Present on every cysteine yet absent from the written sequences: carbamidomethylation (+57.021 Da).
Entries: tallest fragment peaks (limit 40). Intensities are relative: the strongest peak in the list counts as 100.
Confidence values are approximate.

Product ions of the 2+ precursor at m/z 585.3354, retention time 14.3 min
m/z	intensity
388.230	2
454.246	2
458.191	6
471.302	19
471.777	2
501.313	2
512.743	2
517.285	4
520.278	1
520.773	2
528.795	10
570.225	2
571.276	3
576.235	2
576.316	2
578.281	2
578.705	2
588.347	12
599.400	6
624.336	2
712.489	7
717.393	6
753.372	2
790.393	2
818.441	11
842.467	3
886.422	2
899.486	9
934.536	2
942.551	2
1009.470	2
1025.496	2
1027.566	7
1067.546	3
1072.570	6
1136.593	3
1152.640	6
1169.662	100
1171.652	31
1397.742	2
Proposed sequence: LNDDLKPAKR - near certain
PTMs: none | Elemental formula: C50H88N16O16 | Intensity explained: 19% | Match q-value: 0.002 | Taxon: Homo sapiens | Precursor neutral mass: 1168.656 Da
Ion assignments:
* 458.191 = b4
* 471.302 = y4
* 471.777 = y8++
* 520.278 = y9-NH3++
* 528.795 = y9++
* 571.276 = b5
* 599.400 = y5
* 712.489 = y6
* 942.551 = y8

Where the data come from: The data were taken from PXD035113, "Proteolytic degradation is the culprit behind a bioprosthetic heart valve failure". Species sampled: Homo sapiens. Digestion protease: trypsin. Measurements were performed with maXis as the instrument.